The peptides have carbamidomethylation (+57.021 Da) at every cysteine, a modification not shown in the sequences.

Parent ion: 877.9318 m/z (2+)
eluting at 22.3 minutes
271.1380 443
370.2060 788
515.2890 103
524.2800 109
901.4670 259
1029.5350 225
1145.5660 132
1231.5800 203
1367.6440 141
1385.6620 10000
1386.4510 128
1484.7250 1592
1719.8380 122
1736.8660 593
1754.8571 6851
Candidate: NGVVPGSDGAGTVESVGPR - 90%
Modifications: none | Formula: C72H119N23O28 | Theoretical neutral mass: 1753.8595 Da | Bonds covered: 6 of 18 | Protein: Enoyl reductase (ER) domain-containing protein (PDIGIT_LOCUS1885, A0A9W4U467) | Observed mass: 1753.849 Da
Annotated peaks: b3 at 271.1380; b4 at 370.2060; y5 at 515.2890; b6 at 524.2800; y9 at 901.4670; y11 at 1029.5350; y13 at 1231.5800; y15-H2O at 1367.6440; y15 at 1385.6620; y16 at 1484.7250; precursor at 1754.8571

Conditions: Sample species: Periconia digitata. Sample conditions: strain: Y3 (CNCM I-4278); material: mycelium. Proteolysis: trypsin. Mass spectrometer: timsTOF Pro.